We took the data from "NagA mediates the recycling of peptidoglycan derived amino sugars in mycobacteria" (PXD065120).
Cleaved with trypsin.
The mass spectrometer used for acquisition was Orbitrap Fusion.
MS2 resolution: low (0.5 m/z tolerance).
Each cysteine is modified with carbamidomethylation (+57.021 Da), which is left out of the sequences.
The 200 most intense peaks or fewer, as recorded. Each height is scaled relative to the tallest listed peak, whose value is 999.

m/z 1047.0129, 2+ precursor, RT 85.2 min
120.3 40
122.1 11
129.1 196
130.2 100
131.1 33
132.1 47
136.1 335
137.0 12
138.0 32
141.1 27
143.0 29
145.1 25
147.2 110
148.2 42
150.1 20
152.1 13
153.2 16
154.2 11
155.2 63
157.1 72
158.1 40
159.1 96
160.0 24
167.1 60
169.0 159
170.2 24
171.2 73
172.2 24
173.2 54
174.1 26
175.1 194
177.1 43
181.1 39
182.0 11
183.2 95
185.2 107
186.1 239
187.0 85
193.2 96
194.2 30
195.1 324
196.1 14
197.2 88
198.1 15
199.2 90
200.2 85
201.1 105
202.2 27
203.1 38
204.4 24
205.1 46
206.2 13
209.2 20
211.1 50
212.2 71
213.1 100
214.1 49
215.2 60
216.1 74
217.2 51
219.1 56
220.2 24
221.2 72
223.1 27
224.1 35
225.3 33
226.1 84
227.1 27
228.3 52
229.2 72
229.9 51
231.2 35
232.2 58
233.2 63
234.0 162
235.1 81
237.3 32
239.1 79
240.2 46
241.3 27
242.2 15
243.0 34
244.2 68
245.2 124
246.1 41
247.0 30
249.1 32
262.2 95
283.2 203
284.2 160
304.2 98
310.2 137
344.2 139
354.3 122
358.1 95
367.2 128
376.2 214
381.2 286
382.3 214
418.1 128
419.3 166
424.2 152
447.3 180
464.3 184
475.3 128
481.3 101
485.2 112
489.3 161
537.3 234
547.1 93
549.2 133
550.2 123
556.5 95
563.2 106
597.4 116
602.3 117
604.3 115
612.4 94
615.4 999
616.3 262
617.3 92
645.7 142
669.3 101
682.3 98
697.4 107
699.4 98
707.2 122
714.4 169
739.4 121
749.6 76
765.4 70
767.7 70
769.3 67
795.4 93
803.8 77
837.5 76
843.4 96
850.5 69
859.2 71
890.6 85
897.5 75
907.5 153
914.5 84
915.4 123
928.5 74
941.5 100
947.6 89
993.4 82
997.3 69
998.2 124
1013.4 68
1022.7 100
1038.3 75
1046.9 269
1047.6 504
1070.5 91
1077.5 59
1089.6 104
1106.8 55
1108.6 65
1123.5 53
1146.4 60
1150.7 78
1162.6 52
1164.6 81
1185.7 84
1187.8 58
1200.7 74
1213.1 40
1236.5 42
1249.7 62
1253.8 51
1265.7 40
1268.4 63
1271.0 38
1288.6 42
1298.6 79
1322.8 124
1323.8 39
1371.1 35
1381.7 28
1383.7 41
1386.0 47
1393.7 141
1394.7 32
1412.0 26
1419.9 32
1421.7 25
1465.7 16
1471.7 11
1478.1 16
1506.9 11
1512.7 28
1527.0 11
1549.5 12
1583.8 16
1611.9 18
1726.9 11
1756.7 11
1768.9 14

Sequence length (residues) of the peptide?
Residue count: 19.

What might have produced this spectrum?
{"HGWTVTLLDETTSDLGGYK": "99%"}

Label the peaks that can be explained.
136.1 immonium Y, 195.1 b2, 381.2 b3, 537.3 y5, 129.1 y1-18, 464.3 b4-18, 424.2 y4, 1393.7 y13-18, 310.2 y2, 367.2 y3, 739.4 y7, 147.2 y1, 563.2 b5-18, 941.5 y9, 682.3 b6, 159.1 immonium W, 795.4 b7, 1070.5 y10, 890.6 b8-18, 1185.7 y11, 1298.6 y12, 167.1 a2, 1253.8 b11, 177.1 b2-18, 1512.7 y14, 1726.9 b16